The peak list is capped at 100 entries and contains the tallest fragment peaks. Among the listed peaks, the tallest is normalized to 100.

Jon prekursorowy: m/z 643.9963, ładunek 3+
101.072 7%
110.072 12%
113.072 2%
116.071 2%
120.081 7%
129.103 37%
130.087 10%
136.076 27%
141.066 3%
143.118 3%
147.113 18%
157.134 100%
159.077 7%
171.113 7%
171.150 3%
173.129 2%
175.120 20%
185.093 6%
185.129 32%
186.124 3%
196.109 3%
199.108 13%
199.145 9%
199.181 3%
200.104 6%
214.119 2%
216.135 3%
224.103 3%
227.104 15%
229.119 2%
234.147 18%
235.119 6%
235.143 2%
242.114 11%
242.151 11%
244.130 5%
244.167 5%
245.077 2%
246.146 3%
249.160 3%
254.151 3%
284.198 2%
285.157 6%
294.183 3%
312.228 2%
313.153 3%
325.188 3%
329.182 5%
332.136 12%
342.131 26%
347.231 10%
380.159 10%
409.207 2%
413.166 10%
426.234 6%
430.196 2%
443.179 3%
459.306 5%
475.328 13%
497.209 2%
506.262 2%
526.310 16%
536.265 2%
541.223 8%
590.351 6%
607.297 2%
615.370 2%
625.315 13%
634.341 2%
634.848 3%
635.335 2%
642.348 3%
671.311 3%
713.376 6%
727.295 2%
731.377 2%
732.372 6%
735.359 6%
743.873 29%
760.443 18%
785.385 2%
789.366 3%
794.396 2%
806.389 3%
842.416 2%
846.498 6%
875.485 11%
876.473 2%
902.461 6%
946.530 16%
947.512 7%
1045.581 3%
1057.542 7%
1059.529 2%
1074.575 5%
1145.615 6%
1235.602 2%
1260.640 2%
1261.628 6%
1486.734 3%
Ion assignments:
101.072 → imm(Q)
129.103 → y1-H2O
130.087 → y1-NH3
141.066 → internal GT-H2O
143.118 → internal LG-CO
147.113 → y1
157.134 → a2
159.077 → internal GT
171.113 → internal LG
185.129 → b2
199.108 → internal TP
200.104 → internal AQ
216.135 → y2-H2O
227.104 → internal PE
229.119 → internal LD
234.147 → y2
242.151 → b3
244.130 → internal DK
245.077 → internal ED
325.188 → b4-H2O
342.131 → internal PED
347.231 → y3
413.166 → internal PEDA
426.234 → b5-H2O
443.179 → internal TPED
475.328 → y4
541.223 → internal PEDAQ
590.351 → y5
735.359 → y14-NH3++
743.873 → y14++
760.443 → y7
785.385 → y15-H2O++
794.396 → y15++
875.485 → y8
946.530 → y9
1057.542 → y10-NH3
1074.575 → y10
1145.615 → y11
1260.640 → y12
1486.734 → y14
Proposed peptide: ALGTTPEDAQADGLDKLSK - almost certain, 99%
Formula: C81H136N22O32
Monoisotopic mass: 1928.9691 Da
Share of listed intensity explained: 62%
Cleavages seen: 15 of 18
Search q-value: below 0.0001
From protein: Ribosome assembly factor mrt4 (mrt4, Q7S302)
Protein positions: 76-94
Species: Neurospora crassa
Residues the ladder does not order: A1-L2, P6-E7, G13-L14

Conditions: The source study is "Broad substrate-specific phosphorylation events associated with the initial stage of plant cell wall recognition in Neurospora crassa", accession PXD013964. The origin of the sample is Neurospora crassa. Digestion: trypsin. For these measurements the instrument was Q Exactive.